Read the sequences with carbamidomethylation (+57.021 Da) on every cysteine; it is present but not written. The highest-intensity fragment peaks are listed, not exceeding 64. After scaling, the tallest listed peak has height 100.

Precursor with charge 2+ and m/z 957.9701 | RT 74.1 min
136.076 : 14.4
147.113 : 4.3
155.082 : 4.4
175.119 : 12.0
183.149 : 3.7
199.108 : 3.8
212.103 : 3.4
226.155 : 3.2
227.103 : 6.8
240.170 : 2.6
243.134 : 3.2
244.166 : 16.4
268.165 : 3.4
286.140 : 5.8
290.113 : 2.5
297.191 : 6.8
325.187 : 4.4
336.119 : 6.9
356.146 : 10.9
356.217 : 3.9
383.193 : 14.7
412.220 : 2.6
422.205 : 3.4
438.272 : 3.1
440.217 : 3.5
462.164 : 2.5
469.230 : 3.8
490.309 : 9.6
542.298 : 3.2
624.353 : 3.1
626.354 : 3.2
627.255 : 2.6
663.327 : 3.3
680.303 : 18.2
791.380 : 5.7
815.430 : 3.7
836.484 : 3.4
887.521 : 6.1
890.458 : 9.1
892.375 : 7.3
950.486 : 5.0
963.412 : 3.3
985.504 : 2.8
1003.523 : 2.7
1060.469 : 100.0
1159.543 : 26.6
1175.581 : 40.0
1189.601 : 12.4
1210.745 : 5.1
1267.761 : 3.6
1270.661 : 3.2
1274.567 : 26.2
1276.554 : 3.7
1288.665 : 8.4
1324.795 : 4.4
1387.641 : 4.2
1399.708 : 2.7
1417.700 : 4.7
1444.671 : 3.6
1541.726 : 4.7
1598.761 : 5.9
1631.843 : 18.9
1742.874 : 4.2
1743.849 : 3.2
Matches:
- VGDPEELN[+0.9840]GIVQALCGSR (90%)
PTMs: deamidation on N8 | Elemental formula: C79H131N23O30S | Calculated mass: 1913.9153 Da | Share of listed intensity explained: 18% | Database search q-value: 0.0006 | Observed mass: 1913.926 Da
Annotation: 1175.581 y11 | 175.119 y1 | 890.458 y8 | 1288.665 y12 | 791.380 y7 | 1417.700 y13 | 663.327 y6 | 1270.661 y12-H2O | 1003.523 y9 | 1399.708 y13-H2O | 627.255 b6

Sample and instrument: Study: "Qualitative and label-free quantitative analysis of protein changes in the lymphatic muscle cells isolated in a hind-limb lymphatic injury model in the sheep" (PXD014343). Material from Ovis aries was analysed. Experimental condition: material: primary lymphatic muscle cells (cultured); medium: DMEM high glucose with 10% fetal bovine serum; pooling: cells pooled from three sheep by leg of origin. Digestion was done with trypsin. Acquisition instrument: Q Exactive.